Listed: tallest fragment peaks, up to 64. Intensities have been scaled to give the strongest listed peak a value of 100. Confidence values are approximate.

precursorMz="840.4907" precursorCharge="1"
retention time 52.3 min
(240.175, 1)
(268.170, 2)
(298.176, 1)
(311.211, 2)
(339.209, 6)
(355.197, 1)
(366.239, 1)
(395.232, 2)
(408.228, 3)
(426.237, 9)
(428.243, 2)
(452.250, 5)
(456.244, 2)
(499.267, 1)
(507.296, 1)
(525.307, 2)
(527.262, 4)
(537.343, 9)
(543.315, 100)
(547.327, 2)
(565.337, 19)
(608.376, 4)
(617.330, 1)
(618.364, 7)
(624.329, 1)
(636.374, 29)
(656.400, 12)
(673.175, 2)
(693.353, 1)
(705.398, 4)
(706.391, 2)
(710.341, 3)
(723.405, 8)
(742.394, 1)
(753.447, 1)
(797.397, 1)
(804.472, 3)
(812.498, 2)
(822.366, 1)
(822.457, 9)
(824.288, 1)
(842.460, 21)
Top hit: SPLPGLASV
Conf.: near certain
PTMs: none; Share of listed intensity explained: 78%; Backbone bonds with an ion: 8 of 8; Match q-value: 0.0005; From protein: Fos-related antigen 2 (FOSL2, P15408); Taxon: Homo sapiens
Peak identities:
y6 543.315
b7 636.374
b6 565.337
y7 656.400
a6 537.343
internal-PGLAS 426.237
b8 723.405
b7-H2O 618.364
internal-PGLA 339.209
b5 452.250
a7 608.376
b8-H2O 705.398
internal-LPG 268.170
b4 395.232
y6-H2O 525.307
b6-H2O 547.327
b8-H2O+i 706.391
y8 753.447
b3 298.176

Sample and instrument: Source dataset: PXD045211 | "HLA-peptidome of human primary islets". Sampled organism(s): Homo sapiens. Sample details: material: pancreatic islets; clinical group: non-diabetic donor; treatment: none (untreated); extract: HLA class I-bound peptides (W6/32 immunoprecipitation). Enzyme: none (no digestion step). For these measurements the instrument was timsTOF SCP.